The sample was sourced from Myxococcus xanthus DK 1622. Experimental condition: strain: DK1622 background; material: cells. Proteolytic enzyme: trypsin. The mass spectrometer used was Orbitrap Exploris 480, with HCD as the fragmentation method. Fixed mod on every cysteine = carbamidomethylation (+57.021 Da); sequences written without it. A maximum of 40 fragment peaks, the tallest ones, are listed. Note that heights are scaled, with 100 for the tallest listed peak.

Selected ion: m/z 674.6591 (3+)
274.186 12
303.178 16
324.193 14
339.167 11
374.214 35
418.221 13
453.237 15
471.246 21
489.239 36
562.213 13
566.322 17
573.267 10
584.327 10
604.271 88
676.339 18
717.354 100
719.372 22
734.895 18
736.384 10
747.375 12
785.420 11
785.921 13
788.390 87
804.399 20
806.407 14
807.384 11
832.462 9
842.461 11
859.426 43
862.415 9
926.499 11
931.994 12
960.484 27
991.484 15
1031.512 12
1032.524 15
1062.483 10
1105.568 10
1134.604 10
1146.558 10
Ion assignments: {"717.35": "y7", "604.27": "y6", "788.39": "y8", "859.43": "y9", "489.24": "y5", "374.21": "y4", "960.48": "y10", "471.25": "b4", "566.32": "b5-18", "303.18": "y3", "453.24": "b4-18", "1032.52": "y11 iso1", "324.19": "b3-18", "1031.51": "y11", "584.33": "b5", "862.42": "b7"}
Matches:
1. EVLEIYDEATAALDDAGAR	50%
2. EVLELYDEATAALDDAGAR	50%
Mass alone cannot separate the I and L versions.
Measured neutral mass: 2020.955 Da